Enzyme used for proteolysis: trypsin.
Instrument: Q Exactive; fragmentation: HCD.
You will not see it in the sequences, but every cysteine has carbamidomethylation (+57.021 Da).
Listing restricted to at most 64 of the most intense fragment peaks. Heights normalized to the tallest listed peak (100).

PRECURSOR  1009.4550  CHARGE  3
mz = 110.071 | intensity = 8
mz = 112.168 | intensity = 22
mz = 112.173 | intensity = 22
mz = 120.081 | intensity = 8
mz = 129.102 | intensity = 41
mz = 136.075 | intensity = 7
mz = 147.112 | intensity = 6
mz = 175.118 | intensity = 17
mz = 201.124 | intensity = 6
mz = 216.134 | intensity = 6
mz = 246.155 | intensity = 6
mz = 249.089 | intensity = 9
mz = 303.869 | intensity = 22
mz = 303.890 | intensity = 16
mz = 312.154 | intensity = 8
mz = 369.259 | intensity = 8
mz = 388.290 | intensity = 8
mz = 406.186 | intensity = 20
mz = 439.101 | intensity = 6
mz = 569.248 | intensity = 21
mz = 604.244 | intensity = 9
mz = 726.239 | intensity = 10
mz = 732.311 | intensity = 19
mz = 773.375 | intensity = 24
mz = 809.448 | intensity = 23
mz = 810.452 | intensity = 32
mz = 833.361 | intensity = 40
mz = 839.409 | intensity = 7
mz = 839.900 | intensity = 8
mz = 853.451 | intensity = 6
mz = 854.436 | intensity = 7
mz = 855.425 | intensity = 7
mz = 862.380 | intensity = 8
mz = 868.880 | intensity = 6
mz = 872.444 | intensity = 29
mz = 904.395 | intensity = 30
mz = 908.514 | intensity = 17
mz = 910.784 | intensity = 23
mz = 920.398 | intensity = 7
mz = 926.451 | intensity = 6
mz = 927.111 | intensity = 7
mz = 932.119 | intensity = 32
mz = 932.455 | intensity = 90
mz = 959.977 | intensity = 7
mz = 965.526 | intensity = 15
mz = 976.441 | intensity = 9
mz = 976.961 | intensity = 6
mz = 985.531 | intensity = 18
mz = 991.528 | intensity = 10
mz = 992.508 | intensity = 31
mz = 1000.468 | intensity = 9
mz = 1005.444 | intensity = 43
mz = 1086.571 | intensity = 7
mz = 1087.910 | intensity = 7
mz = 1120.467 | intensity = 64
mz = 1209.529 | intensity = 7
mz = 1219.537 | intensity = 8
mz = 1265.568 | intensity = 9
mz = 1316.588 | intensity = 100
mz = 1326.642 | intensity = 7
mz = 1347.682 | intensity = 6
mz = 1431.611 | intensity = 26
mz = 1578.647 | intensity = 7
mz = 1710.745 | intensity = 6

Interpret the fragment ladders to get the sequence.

For precursor m/z 1009.4550 and charge 3+: neutral mass 3025.343 Da.

The y series is read from the C-terminus and starts from water plus a proton (19.018):
y1 175.118: +156.100 = R
y2 246.155: +71.037 = A
y3 406.186: +160.031 = C(+57.02)
y4 569.248: +163.062 = Y
y5 732.311: +163.063 = Y
y6 833.361: +101.050 = T
y7 904.395: +71.034 = A
y8 1005.444: +101.049 = T
y9 1120.467: +115.023 = D
y10 1219.537: +99.070 = V
y11 1316.588: +97.051 = P
y12 1431.611: +115.023 = D
y13 1578.647: +147.036 = M(+15.99)
How far from the last y ion to MH+? 1447.70 = residues not identified by this step

Reading the b ions from the N-terminus, with a proton (1.007) as the start:
b 773.375: +772.368 = residues not identified by this step
b 872.444: +99.069 = V
b 985.531: +113.087 = L/I
b 1086.571: +101.040 = T
b 1710.745: +624.174 = residues not identified by this step

Across the two ladders, b 1086.571 to the complement of y 1578.647: 362.14 = residues not identified by this step

So far the sequence reads (772.368 Da)VLT(362.14 Da)M(ox)DPVDTATYYCAR, with masses in place of the unread parts. L stands for leucine or isoleucine, which have the same mass.

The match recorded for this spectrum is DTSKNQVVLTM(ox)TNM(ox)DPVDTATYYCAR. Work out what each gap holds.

772.368 = DTSKNQV (calculated 772.372)
362.14 = M(ox)TN (calculated 362.126)
Its calculated mass is 3025.347 Da, and the precursor gives 3025.343.

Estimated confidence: 99%
Peak assignments: 136.075: immonium Y, 175.118: y1, 216.134: int SK, 246.155: y2, 249.089: int TM(ox), 312.154: int DPV, 406.186: y3, 569.248: y4, 732.311: y5, 773.375: b7, 833.361: y6, 854.436: b8-H2O, 855.425: b8-NH3, 872.444: b8, 904.395: y7, 985.531: b9, 1005.444: y8, 1086.571: b10, 1120.467: y9, 1219.537: y10, 1316.588: y11, 1431.611: y12, 1578.647: y13, 1710.745: b15